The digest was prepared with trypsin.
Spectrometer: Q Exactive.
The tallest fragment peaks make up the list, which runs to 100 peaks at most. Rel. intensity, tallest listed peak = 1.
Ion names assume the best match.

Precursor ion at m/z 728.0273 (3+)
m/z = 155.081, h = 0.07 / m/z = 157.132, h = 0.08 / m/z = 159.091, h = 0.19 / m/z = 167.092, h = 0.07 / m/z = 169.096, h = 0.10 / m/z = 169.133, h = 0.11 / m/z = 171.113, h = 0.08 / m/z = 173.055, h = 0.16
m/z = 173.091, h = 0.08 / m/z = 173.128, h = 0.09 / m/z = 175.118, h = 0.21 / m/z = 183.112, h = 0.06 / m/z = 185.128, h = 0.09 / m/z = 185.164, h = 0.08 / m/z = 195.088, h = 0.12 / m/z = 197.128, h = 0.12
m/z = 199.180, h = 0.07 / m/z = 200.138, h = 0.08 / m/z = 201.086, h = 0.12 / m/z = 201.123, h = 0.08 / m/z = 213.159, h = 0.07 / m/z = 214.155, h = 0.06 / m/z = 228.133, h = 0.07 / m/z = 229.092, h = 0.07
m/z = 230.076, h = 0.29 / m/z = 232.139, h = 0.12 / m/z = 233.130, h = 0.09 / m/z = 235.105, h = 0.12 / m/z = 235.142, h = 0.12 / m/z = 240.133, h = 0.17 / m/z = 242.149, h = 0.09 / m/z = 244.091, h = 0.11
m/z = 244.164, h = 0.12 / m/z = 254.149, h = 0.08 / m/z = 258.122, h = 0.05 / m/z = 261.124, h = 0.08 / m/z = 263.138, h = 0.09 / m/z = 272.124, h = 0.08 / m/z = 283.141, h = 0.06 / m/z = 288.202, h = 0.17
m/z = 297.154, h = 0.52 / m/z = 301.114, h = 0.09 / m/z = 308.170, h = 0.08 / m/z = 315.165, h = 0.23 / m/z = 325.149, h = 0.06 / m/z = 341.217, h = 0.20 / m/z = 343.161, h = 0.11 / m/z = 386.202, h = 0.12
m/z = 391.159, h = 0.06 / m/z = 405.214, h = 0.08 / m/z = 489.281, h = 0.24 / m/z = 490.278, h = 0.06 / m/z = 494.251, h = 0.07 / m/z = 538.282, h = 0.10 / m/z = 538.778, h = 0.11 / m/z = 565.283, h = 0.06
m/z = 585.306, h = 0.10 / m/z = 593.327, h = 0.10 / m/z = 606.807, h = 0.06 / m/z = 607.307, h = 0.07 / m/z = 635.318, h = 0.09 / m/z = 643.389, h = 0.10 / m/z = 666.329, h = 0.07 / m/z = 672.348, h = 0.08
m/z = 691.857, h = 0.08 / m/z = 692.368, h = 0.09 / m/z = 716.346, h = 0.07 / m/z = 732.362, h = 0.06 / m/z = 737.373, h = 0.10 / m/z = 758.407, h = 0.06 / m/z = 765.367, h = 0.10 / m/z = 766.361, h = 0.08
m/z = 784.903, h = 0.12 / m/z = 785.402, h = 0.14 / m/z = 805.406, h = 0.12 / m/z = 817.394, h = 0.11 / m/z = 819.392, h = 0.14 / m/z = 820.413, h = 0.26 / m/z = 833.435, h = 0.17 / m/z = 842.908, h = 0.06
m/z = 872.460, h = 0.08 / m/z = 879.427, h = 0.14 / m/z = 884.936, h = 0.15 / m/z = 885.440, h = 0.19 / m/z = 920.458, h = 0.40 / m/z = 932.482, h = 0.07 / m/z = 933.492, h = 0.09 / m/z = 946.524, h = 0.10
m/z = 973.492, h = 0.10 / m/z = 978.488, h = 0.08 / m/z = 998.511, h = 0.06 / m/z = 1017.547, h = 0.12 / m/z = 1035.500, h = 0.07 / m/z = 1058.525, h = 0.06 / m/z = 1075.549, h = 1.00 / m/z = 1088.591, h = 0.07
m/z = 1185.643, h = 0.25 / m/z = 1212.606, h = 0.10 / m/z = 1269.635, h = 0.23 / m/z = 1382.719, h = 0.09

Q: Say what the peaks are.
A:
- 175.118: y(1)
- 232.139: y(2)
- 489.281: y(4)
- 732.362: y(6)
- 879.427: y(7)
- 978.488: y(8)
- 1075.549: y(9)
- 538.282: y(9)++
- 1212.606: y(10)
- 606.807: y(10)++
- 1269.635: y(11)
- 635.318: y(11)++
- 1382.719: y(12)
- 691.857: y(12)++
- 784.903: y(13)++
- 820.413: y(14)++
- 884.936: y(15)++
- 920.458: y(16)++
- 173.055: b(2)
- 230.076: b(3)
- 343.161: b(4)
- 1058.525: y(9)-NH3
- 325.149: b(4)-H2O
- 315.165: a(4)
- 242.149: int(GIA)
- 272.124: int(AEA)
- 308.170: int(LGH)
- 391.159: int(FQD)
- 494.251: int(WLGH)
- 159.091: W immonium
- 607.307: y(10)++ isotope
- 785.402: y(13)++ isotope
- 885.440: y(15)++ isotope

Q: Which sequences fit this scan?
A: GDGIAEAWLGHPVFQDKEGR
Reliability: firm, 99%

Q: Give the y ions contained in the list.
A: y1, y2, y4, y6, y7, y8, y9, y10, y11, y12, y13, y14, y15 and y16.

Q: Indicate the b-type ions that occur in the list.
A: b2, b3 and b4.

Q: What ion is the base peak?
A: m/z 1075.549: y(9), the last 9 residues (PVFQDKEGR), charge 1+.